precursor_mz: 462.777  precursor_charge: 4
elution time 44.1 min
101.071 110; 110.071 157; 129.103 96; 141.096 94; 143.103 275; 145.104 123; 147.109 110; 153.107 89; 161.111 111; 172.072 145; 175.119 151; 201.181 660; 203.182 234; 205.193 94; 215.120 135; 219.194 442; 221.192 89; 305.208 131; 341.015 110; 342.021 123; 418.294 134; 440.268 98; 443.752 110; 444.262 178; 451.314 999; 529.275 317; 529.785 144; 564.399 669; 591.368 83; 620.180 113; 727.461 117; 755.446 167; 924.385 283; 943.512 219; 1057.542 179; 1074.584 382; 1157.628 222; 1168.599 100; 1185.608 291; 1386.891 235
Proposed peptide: (+304.21)-RFFMGNQVLK(+304.21) - confident, 99%
Chemical formula: C71[13C]14H138N22[15N]2O19S; Share of listed intensity explained: 40%; Bond coverage: 7 of 9; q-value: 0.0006; Organism: Homo sapiens; Neutral mass: 1847.079 Da
Fragment annotation: 451.314 y1, 564.399 y2, 755.446 b3, 443.752 b4++, 943.512 b5, 1057.542 b6, 529.275 b6++, 1185.608 b7, 1168.599 b7-NH3, 727.461 a3, 101.071 imm. Q, 305.208 intact tag

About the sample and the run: Organism: Homo sapiens. Sample conditions: strain: Calu-3; material: cells. Protease for the digest: trypsin. MS instrument: TripleTOF 5600.